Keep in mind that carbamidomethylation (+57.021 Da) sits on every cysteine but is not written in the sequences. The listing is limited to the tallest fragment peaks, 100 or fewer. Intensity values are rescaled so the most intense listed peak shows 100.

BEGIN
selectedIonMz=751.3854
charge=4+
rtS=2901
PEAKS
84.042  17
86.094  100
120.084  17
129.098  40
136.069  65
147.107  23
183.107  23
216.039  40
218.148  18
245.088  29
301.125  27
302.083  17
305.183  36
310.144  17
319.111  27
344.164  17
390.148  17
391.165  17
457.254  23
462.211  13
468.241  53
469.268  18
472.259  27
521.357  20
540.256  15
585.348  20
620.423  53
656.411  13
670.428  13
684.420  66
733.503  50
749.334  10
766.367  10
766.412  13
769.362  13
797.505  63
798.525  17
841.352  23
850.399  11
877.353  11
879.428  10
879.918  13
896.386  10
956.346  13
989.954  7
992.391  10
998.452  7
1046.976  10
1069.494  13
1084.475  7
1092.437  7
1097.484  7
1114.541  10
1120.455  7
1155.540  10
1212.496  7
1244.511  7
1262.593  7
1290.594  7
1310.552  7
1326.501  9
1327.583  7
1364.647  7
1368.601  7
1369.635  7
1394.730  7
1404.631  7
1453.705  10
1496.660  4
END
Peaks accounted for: 147.107 is y1; 218.148 is y2; 305.183 is y3; 468.241 is y4; 766.412 is y7; 769.362 is y13(2+); 879.428 is y15(2+); 1046.976 is y18(2+); 472.259 is b4; 585.348 is b5; 684.420 is b6; 797.505 is b7; 1364.647 is y12-17; 620.423 is b6-64; 733.503 is b7-64; 656.411 is a6; 344.164 is internal-PM(+15.99)V; 457.254 is internal-PM(+15.99)VL; 540.256 is internal-YGYR; 84.042 is Imm-E-18; 86.094 is Imm-L/I; 879.918 is y15(2+)+i
First choice: KPM(+15.99)VLVILDGYGYREDQQDNAIYSAK
How sure: 0.90
Molecular formula: C133H208N34O43S | Monoisotopic mass: 3001.4855 Da | Matched intensity: 50% | Cleavages seen: 12 of 25 | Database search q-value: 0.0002 | Observed mass: 3001.512 Da

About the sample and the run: Cleaved with trypsin.